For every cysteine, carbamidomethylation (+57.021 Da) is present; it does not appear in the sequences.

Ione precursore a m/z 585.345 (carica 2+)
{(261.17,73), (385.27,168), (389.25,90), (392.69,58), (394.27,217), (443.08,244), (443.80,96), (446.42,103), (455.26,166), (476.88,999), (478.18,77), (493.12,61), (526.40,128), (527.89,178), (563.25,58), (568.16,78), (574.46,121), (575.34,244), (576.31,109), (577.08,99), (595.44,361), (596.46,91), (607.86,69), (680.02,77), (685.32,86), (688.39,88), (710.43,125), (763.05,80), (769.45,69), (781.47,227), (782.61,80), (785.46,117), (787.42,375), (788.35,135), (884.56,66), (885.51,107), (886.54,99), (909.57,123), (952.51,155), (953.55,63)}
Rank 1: LFQADPLPLR, 0.99
Chemical formula: C55H88N14O14; Backbone bonds with an ion: 5 of 9; Residues whose order the peaks leave open: L1-F2, P6-L7, P8-R10
Peak annotations:
385.27 y3
595.44 y5
710.43 y6
781.47 y7
909.57 y8
455.26 y8^2+
261.17 b2
389.25 b3
575.34 b5
785.46 b7
446.42 y8-18^2+
596.46 y5 isotope
782.61 y7 isotope

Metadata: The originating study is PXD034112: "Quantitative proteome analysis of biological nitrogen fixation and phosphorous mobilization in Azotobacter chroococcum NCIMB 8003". Sample details: organism: Azotobacter chroococcum; strain: NCIMB 8003; material: cells. Digest: trypsin. Note that the data were acquired on Orbitrap Fusion with CID fragmentation. Fragment masses are of low resolution, good to about 0.5 m/z.